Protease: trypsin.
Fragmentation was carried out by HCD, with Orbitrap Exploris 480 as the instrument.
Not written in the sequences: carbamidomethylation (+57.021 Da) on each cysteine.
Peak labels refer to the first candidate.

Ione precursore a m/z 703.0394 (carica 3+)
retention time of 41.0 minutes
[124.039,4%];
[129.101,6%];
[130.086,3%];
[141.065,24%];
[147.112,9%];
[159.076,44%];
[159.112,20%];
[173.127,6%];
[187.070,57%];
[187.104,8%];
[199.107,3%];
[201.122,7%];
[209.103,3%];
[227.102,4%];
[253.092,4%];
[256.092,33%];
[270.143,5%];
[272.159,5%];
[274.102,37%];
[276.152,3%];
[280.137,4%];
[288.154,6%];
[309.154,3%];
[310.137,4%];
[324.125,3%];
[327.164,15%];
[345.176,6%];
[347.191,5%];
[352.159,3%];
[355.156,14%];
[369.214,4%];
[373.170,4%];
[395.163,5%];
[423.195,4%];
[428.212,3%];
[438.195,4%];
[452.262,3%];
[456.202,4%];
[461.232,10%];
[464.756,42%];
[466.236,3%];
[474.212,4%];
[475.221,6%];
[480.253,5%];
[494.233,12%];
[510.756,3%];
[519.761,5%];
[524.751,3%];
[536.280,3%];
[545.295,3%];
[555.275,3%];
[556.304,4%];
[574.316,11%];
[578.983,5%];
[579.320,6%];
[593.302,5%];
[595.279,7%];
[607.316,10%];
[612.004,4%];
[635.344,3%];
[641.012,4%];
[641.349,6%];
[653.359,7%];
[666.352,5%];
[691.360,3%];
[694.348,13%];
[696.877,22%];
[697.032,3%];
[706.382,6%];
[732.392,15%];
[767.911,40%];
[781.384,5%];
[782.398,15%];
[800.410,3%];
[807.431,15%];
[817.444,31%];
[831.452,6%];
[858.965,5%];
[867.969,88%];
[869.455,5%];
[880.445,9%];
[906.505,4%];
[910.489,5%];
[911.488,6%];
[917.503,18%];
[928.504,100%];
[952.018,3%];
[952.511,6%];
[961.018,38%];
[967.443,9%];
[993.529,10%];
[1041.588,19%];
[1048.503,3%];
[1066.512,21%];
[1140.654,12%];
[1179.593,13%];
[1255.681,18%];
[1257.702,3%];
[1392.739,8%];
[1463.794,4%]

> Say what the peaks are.
y1 +K at 147.112, y2 +E at 276.152, y3 +A at 347.191, y4 +N at 461.232, y5 +L at 574.316, y7 +EK at 831.452, y8 +P at 928.504, y8++ at 464.756, y9 +I at 1041.588, y10 +V at 1140.654, y11 +D at 1255.681, y12 +H at 1392.739, y12++ at 696.877, y13++ +A at 732.392, y14++ +A at 767.911, y15++ +V at 817.444, y16++ +T at 867.969, y17++ +V at 917.503, y17+++ at 612.004, y18++ +S at 961.018, y18+++ at 641.012, b2 +GE at 187.070, b3 +S at 274.102, b4 +V at 373.170, b5 +T at 474.212, b10 at 967.443, b11 +V at 1066.512, b12 +I at 1179.593, y1-H2O at 129.101, y1-NH3 at 130.086, y5-H2O at 556.304, y8-H2O at 910.489, y16-H2O++ at 858.965, y18-H2O++ at 952.018, y18-NH3++ at 952.511, b3-H2O at 256.092, b4-H2O at 355.156, b5-H2O at 456.202, b6-H2O at 555.275, b10-H2O++ at 475.221, b11-H2O at 1048.503, b11-H2O++ at 524.751, b14-H2O++ at 694.348, a2 at 159.076, a4 at 345.176, parent-H2O+++ at 697.032, int. VT-CO at 173.127, int. PE-CO at 199.107, int. VT at 201.122, int. AH at 209.103, int. PE at 227.102, int. HD at 253.092, int. SVT-H2O at 270.143, int. TVA at 272.159, int. AAH at 280.137, int. SVT at 288.154, int. HDV at 352.159, int. AAHD at 395.163, int. AHDV at 423.195, int. LNAE at 428.212, int. PEKLNA at 653.359, y18+++ 13C at 641.349

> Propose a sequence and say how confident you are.
GESVTVAAHDVIPEKLNAEK
Match probability: 99%